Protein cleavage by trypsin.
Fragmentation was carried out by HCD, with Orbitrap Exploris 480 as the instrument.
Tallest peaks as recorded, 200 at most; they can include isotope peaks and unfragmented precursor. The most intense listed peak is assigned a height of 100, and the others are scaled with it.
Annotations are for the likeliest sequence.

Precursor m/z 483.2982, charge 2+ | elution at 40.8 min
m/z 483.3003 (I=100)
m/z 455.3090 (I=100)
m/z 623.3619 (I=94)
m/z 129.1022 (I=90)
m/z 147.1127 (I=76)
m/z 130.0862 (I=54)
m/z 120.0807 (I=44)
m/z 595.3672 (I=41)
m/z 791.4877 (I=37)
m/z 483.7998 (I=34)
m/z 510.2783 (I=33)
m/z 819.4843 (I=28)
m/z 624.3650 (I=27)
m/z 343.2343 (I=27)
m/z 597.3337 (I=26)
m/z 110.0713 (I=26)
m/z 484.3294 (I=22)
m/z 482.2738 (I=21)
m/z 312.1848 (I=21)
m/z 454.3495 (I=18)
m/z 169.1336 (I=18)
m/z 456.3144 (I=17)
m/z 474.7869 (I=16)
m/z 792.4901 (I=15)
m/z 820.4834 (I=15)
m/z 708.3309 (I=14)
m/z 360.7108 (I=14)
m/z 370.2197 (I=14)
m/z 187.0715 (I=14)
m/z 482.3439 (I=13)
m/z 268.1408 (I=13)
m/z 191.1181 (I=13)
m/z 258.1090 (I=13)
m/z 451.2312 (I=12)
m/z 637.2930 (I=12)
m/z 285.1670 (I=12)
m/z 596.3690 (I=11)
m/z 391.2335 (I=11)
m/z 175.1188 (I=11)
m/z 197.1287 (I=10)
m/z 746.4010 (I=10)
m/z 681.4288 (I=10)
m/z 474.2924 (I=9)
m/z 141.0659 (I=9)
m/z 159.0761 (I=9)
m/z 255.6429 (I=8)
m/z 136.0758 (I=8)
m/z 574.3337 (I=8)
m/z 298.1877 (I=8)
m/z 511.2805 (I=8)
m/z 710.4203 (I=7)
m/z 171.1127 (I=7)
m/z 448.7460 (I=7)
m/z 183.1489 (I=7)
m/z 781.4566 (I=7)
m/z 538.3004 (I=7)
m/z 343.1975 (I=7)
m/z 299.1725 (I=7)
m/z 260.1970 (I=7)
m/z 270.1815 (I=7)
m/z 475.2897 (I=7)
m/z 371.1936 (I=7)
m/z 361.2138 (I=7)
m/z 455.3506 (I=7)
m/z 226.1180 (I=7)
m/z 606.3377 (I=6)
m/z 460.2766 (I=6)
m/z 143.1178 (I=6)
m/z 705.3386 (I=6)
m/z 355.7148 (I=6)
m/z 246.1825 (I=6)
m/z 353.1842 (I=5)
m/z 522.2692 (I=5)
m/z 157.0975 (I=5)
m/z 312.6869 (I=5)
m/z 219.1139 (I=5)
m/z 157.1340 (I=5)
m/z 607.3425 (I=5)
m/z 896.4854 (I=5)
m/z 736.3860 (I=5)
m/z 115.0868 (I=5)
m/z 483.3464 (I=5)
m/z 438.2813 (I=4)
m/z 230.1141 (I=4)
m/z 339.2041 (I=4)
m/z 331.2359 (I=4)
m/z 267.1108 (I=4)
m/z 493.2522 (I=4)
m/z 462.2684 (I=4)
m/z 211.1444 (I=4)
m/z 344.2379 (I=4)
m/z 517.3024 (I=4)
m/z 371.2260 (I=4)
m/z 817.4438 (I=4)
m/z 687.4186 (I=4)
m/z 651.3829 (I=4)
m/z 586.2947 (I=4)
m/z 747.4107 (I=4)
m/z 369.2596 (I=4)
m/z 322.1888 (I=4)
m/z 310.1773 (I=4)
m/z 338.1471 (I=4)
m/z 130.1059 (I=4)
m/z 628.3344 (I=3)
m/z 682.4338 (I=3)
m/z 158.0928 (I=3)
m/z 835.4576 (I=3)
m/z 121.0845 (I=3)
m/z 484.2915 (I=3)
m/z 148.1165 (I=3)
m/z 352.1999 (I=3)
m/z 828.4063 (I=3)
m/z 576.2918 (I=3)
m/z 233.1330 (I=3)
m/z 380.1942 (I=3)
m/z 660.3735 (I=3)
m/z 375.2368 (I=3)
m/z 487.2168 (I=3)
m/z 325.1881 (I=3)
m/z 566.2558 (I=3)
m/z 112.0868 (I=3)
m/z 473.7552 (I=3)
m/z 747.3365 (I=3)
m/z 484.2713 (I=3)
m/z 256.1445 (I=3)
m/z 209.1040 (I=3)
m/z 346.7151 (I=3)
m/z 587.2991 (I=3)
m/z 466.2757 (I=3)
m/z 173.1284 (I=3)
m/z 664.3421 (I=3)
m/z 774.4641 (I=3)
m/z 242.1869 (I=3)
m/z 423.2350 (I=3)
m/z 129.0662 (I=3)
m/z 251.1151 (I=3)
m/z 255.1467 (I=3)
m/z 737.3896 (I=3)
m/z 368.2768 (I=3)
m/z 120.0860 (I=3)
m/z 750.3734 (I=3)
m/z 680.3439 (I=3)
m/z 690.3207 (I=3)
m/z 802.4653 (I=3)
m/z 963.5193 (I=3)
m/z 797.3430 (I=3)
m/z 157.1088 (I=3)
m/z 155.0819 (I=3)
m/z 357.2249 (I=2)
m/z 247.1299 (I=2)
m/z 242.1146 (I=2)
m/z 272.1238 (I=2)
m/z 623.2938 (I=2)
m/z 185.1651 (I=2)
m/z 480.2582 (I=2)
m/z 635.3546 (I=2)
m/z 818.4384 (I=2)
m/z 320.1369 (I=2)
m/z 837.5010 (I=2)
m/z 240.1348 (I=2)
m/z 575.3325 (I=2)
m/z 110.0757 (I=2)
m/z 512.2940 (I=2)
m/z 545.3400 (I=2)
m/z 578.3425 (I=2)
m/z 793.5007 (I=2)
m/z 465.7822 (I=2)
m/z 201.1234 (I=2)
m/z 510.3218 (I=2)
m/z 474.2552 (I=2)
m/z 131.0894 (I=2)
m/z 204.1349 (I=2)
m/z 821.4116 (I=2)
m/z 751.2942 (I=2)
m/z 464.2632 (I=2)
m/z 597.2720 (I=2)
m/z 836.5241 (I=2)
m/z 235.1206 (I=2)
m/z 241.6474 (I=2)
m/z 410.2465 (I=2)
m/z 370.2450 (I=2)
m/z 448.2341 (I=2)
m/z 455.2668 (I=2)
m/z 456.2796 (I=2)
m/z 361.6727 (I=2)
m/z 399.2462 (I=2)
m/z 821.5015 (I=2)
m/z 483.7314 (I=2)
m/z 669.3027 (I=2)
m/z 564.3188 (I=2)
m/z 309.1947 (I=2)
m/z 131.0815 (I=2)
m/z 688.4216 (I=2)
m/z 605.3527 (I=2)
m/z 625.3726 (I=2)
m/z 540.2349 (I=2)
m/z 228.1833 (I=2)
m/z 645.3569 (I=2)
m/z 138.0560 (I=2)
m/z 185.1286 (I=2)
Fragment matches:
147.1127: y1
246.1825: y2
343.2343: y3
681.4288: y6
285.1670: b2
510.2783: b4
255.6429: b4^2
623.3619: b5
312.1848: b5^2
360.7108: b6^2
819.4843: b7
410.2465: b7^2
129.1022: y1-H2O
130.0862: y1-NH3
268.1408: b2-NH3
493.2522: b4-NH3
247.1299: b4-NH3^2
605.3527: b5-H2O
606.3377: b5-NH3
352.1999: b6-NH3^2
595.3672: a5
791.4877: a7
474.2924: precursor-H2O^2
474.7869: precursor-NH3^2
483.3003: precursor^2
339.2041: internal PQL
112.0868: imm. R-NH3
130.1059: y1-H2O 13C
131.0894: y1-NH3 13C
148.1165: y1 13C
256.1445: b4^2 13C
312.6869: b5^2 13C
344.2379: y3 13C
361.2138: b6^2 13C
475.2897: precursor-NH3^2 13C
483.7998: precursor^2 13C
511.2805: b4 13C
596.3690: a5 13C
607.3425: b5-NH3 13C
624.3650: b5 13C
625.3726: b5 13C2
682.4338: y6 13C
792.4901: a7 13C
793.5007: a7 13C2
820.4834: b7 13C
Best hit: QRPQLPVK
Estimated confidence: 0.95
Modified residues: none
Formula: C43H76N14O11
Error: +0.0 ppm
Matched intensity: 49%
Bond coverage: 5 of 7
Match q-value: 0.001
Source protein: Phenylalanine--tRNA ligase alpha subunit (pheS, A0A857DF39)
Location: 182-189
Taxon: Dehalobacter restrictus
Order not fixed by the main ion series: Q1-R2, P3-Q4